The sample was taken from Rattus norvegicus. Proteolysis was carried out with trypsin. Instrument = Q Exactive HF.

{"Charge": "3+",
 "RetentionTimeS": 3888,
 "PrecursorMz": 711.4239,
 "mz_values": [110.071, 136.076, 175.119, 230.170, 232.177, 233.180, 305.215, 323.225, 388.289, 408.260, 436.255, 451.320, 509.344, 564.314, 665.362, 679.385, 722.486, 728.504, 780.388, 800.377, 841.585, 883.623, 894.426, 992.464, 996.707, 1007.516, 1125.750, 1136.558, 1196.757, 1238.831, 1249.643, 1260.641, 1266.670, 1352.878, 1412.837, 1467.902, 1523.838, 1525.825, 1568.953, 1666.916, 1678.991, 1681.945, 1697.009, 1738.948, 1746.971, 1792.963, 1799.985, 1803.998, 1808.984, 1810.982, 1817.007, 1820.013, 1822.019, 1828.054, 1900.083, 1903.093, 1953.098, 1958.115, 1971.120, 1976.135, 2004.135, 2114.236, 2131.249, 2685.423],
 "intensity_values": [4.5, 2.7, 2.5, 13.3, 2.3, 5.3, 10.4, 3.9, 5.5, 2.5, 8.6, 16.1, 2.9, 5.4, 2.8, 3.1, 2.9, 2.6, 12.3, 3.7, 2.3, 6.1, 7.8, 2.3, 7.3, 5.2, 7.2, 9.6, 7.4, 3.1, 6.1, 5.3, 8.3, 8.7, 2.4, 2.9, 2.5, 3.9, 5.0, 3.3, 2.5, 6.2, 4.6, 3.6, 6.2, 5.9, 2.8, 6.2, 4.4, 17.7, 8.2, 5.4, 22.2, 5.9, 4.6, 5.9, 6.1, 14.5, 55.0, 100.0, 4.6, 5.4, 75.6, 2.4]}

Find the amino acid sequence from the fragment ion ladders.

The neutral mass calculated from the precursor m/z 711.4239 and charge 3+ is 2131.250 Da.

From the C-terminus, the y series, with water plus one proton (19.018) as its origin:
y1 451.320: +432.302 = K(+304.21)
y2 883.623: +432.303 = K(+304.21)
y3 996.707: +113.084 = L/I
y4 1125.750: +129.043 = E
y5 1238.831: +113.081 = L/I
y6 1352.878: +114.047 = N
y7 1467.902: +115.024 = D
y8 1568.953: +101.051 = T
y9 1697.009: +128.056 = Q
Intact peptide (MH+) less the final y ion: 435.25 = M with the terminal +304.21

b ions in order from the N-terminus, measured from a proton (1.007):
b1 436.255: +435.248 = M with the terminal +304.21
b2 564.314: +128.059 = Q
b3 665.362: +101.048 = T
b4 780.388: +115.026 = D
b5 894.426: +114.038 = N
b6 1007.516: +113.090 = L/I
b7 1136.558: +129.042 = E
b8 1249.643: +113.085 = L/I
b9 1681.945: +432.302 = K(+304.21)
Difference between MH+ less water and the last b ion: 432.30 = K(+304.21)

(tmtpro)-MQTDNLELK(tmtpro)K(tmtpro) matches; calculated mass 2131.249 Da. These steps cannot tell L from I.

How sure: 99%
Labelled peaks: y1 at 451.320, b4 at 780.388, intact tag at 305.215, b7 at 1136.558, y6 at 1352.878, b1 at 436.255, b5 at 894.426, y3 at 996.707, y4 at 1125.750, b9 at 1681.945, b8 at 1249.643, y2 at 883.623, b2 at 564.314, b6 at 1007.516, y8 at 1568.953, y9 at 1697.009, y5 at 1238.831, y7 at 1467.902, b3 at 665.362, y9-H2O at 1678.991, a1 at 408.260